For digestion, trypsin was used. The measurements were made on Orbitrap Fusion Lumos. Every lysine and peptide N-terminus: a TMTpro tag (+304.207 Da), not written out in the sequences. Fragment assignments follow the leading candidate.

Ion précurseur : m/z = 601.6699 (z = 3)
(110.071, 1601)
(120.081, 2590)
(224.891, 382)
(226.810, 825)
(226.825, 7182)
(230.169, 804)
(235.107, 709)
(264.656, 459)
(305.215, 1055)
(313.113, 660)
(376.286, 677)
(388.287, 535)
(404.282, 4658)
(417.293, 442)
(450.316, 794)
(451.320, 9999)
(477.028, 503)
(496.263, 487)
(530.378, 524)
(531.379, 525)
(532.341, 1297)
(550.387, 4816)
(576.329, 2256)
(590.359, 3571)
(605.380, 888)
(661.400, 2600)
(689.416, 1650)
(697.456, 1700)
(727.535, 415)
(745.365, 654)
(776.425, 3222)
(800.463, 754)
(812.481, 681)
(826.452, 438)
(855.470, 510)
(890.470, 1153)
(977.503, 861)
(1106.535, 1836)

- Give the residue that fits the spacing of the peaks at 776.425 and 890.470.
  For a gap of 114.045, the match is asparagine (N), with residue mass 114.043.

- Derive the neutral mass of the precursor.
  1801.988 Da, found by subtracting 1.00728 from the m/z and multiplying the difference by 3.

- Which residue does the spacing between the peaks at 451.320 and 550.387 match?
  Gap 99.067: valine (V), residue mass 99.068.

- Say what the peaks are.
  y1 +K 451.320 | y2 +V 550.387 | y3 +F 697.456 | y4 +D 812.481 | b1 +V 404.282 | b2 +W 590.359 | b3 +A 661.400 | b4 +D 776.425 | b5 +N 890.470 | b7 +TD 1106.535 | a1 376.286 | immonium F 120.081 | tag ion 305.215

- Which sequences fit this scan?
  VWADNTDFVK
Chance of being right: 99%
Competing matches: none

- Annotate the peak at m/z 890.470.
  It is b5 at m/z 890.470: the first 5 residues (VWADN), charge 1+.